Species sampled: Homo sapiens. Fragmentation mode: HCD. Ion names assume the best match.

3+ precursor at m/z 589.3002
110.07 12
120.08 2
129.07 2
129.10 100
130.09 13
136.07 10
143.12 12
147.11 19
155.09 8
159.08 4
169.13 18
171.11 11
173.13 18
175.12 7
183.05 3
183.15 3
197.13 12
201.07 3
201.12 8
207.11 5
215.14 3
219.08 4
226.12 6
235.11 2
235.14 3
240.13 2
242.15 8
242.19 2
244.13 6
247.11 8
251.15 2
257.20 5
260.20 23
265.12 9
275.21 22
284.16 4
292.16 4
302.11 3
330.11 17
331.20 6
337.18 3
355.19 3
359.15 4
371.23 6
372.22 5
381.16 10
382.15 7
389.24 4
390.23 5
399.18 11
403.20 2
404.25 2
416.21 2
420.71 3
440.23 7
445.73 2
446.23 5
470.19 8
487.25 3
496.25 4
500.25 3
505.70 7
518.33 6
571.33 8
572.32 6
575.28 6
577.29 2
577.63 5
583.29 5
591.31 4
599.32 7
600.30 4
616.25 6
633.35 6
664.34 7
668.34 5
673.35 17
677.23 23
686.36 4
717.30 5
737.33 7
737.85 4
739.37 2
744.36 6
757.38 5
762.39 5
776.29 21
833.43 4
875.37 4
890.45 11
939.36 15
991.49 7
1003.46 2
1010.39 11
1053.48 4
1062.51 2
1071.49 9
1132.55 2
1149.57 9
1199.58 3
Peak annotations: 147.11 [y1], 275.21 [y2], 390.23 [y3], 518.33 [y4], 633.35 [y5], 762.39 [y6], 833.43 [y7], 890.45 [y8], 445.73 [y8++], 991.49 [y9], 496.25 [y9++], 1149.57 [y11], 575.28 [y11++], 673.35 [y13++], 129.10 [y1-H2O], 130.09 [y1-NH3], 257.20 [y2-H2O], 372.22 [y3-H2O], 251.15 [y4-NH3++], 487.25 [y9-H2O++], 1132.55 [y11-NH3], 664.34 [y13-H2O++], 403.20 [b3-H2O], 500.25 [b4-H2O], 599.32 [b5-H2O], 600.30 [b5-NH3], 757.38 [b7-H2O], 737.33 [b14-H2O++], 265.12 [a2], 583.29 [precursor-H2O+++], 284.16 [int(PVS)], 355.19 [int(PVSA)], 359.15 [int(DKD)], 136.07 [Y immonium]
Candidate peptides:
1. EYKPVSATGAEDKDKK | 99%
Formula: C76H124N20O28 | Calculated monoisotopic mass: 1764.8894 Da | Mass error: -6.0 ppm | Bond coverage: 11 of 15 | Source protein: Bifunctional glutamate/proline--tRNA ligase (EPRS1, P07814) | Protein's organism: Homo sapiens | Neutral mass: 1764.879 Da | Stretches of unproven order: E1-K3, P4-V5, S6-A7